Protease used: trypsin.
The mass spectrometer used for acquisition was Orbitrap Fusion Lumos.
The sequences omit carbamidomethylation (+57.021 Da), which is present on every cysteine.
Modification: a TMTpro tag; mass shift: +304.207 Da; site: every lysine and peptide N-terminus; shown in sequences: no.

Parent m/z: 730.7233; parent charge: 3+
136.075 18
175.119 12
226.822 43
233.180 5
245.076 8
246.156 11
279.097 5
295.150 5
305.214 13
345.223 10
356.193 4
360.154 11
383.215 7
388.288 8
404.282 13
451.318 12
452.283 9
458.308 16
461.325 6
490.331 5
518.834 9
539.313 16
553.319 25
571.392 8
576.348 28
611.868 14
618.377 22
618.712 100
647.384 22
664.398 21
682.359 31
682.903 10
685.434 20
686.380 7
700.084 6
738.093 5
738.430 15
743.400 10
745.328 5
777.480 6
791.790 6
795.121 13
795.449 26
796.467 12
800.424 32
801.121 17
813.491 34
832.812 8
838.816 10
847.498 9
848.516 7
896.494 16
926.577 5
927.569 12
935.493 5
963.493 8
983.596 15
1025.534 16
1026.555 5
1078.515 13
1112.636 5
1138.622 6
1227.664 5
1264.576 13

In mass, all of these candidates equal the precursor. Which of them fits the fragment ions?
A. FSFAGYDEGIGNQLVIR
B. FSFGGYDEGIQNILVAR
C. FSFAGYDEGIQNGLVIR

The answer is B, FSFGGYDEGIQNILVAR.

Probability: 99%
Assigned peaks: imm(Y) (136.075) | y1+ (175.119) | y2+ (246.156) | intact tag (305.214) | y3+ (345.223) | int IQN (356.193) | b1+ (452.283) | y4+ (458.308) | b2+ (539.313) | y5+ (571.392) | y6+ (685.434) | b3+ (686.380) | b4+ (743.400) | y7-NH3+ (796.467) | b5+ (800.424) | y7+ (813.491) | y8+ (926.577) | a6+ (935.493) | b6+ (963.493) | y9+ (983.596) | b7+ (1078.515) | y10+ (1112.636) | y11+ (1227.664) | b9+ (1264.576)
Further peaks fit a co-eluting peptide: KAIDDAAAGKPFDTSLLETLEGLAHR [z=5] - y3+ (383.215) | y5+ (553.319) | y6+ (682.359) | y7+ (795.449) | y8+ (896.494) | y9+ (1025.534) | y10+ (1138.622)